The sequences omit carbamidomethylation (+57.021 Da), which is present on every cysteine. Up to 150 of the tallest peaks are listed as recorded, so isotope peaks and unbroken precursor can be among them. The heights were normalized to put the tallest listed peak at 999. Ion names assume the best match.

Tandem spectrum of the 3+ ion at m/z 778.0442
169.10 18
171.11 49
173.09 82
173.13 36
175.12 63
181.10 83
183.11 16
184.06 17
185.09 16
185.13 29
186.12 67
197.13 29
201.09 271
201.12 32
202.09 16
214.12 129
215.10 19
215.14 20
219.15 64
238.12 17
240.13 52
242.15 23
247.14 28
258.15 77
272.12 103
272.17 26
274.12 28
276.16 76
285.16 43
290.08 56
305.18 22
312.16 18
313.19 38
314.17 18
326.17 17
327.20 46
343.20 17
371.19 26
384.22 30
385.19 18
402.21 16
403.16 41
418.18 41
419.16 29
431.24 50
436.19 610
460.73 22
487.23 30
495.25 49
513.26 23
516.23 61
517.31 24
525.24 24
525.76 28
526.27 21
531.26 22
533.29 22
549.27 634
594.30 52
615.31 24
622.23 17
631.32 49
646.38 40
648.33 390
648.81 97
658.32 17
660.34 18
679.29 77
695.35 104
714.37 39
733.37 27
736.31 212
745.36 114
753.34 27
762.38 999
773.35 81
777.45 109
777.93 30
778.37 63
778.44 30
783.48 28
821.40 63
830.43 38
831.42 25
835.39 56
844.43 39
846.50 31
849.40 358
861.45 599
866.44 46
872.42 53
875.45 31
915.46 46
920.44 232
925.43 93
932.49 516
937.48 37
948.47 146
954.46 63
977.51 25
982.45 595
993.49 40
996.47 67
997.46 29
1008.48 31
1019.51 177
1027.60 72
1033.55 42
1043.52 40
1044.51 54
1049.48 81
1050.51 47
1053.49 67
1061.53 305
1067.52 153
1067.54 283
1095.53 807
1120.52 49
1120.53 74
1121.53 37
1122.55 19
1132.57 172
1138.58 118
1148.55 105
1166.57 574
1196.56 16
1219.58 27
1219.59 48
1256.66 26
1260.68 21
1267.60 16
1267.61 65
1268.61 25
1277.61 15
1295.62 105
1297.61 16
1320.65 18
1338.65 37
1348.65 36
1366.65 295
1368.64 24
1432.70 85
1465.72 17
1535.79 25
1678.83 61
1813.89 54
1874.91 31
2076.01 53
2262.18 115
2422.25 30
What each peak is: none made
Interpretation: no confident match
Precursor neutral mass: 2331.111 Da

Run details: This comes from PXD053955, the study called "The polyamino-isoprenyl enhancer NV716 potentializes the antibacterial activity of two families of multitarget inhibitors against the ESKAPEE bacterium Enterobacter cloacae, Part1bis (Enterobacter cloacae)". The sample comes from Enterobacter cloacae. Experimental condition: strain: ATCC 23355; material: cell lysate; extract: streptavidin enrichment of click-labelled proteins. Proteins were digested with trypsin. Measured on Q Exactive Plus. Charge deconvolution was applied to those fragments whose charge was readable.